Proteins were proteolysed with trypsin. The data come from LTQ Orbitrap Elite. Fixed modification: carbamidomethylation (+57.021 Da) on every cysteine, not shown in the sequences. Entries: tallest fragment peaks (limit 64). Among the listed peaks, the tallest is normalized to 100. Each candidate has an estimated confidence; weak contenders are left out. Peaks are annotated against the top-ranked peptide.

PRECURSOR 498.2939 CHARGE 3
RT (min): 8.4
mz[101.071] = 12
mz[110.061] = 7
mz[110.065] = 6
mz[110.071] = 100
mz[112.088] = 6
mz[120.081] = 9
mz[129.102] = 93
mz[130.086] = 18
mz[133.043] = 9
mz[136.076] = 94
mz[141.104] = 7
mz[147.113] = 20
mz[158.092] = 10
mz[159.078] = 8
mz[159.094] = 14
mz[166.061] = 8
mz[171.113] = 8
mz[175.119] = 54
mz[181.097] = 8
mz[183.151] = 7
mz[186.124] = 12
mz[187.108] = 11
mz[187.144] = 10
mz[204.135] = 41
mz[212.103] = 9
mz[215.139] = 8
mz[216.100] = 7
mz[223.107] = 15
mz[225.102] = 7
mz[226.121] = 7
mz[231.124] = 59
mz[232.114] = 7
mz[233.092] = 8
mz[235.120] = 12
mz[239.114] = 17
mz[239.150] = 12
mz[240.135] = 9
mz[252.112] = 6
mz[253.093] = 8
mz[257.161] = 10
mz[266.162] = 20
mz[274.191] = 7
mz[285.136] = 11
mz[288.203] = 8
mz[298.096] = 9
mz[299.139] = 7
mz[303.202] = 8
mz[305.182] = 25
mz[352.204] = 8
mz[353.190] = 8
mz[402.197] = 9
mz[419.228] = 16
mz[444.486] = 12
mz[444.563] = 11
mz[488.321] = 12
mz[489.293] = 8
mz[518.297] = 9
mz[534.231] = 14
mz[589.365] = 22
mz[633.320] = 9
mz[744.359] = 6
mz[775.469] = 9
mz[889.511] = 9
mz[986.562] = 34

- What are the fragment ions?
  y1 at 175.119; y2 at 274.191; y4 at 488.321; y5 at 589.365; y7 at 775.469; y8 at 889.511; y9 at 986.562; y1-NH3 at 158.092; y2-NH3 at 257.161; b4-H2O at 489.293; internal NSVT at 402.197; immonium Q at 101.071; immonium H at 110.071; immonium R-NH3 at 112.088

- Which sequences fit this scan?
  IQKHPNSVTTIVR (confident, 99%)

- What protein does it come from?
  Fatty acid-binding protein type 3 (CSKR_203997, A0A8T1MT34, Clonorchis sinensis), residues 95 to 107 (shared; other genes: 1).

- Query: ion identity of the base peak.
  The peak at m/z 110.071 belongs to immonium H, i.e. the immonium ion of histidine.